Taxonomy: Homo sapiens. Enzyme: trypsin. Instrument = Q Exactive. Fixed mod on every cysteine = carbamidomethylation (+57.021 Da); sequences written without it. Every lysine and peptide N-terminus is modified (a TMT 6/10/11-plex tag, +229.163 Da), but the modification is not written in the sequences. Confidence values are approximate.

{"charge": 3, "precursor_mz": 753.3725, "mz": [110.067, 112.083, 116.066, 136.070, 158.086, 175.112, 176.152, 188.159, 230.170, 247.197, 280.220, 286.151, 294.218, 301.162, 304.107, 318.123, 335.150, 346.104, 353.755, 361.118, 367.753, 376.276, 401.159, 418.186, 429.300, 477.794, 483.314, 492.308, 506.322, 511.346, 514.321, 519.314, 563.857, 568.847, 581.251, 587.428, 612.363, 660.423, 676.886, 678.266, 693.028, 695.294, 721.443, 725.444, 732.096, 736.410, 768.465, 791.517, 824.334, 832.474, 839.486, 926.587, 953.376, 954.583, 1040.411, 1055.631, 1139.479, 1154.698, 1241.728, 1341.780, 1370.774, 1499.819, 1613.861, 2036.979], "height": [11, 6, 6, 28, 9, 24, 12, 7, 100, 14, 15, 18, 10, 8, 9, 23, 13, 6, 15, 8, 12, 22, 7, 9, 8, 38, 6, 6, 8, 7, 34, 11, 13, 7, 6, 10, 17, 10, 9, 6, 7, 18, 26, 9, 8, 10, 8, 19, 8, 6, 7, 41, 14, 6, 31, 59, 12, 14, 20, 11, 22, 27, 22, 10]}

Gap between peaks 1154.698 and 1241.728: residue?
The gap is 87.030, which matches serine (S), residue mass 87.032.

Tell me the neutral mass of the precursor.
2257.096 Da, found by subtracting 1.00728 from the m/z and multiplying the difference by 3.

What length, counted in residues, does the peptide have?
Residue count: 14.

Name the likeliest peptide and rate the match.
KFGYTVSEENYM(+15.99)CR 99%

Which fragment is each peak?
[(335.150, "y2"), (587.428, "b1"), (294.218, "b1++"), (367.753, "b2++"), (791.517, "b3"), (954.583, "b4"), (477.794, "b4++"), (1055.631, "b5"), (1154.698, "b6"), (1241.728, "b7"), (1370.774, "b8"), (1499.819, "b9"), (1613.861, "b10"), (318.123, "y2-NH3"), (418.186, "y3-CH4SO"), (581.251, "y4-CH4SO"), (695.294, "y5-CH4SO"), (824.334, "y6-CH4SO"), (953.376, "y7-CH4SO"), (1040.411, "y8-CH4SO"), (1139.479, "y9-CH4SO"), (519.314, "b5-H2O++"), (568.847, "b6-H2O++"), (612.363, "b7-H2O++"), (676.886, "b8-H2O++"), (926.587, "a4"), (230.170, "tag ion")]

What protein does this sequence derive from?
Glucosamine 6-phosphate N-acetyltransferase (GNPNAT1, Q96EK6), residues 167 to 180.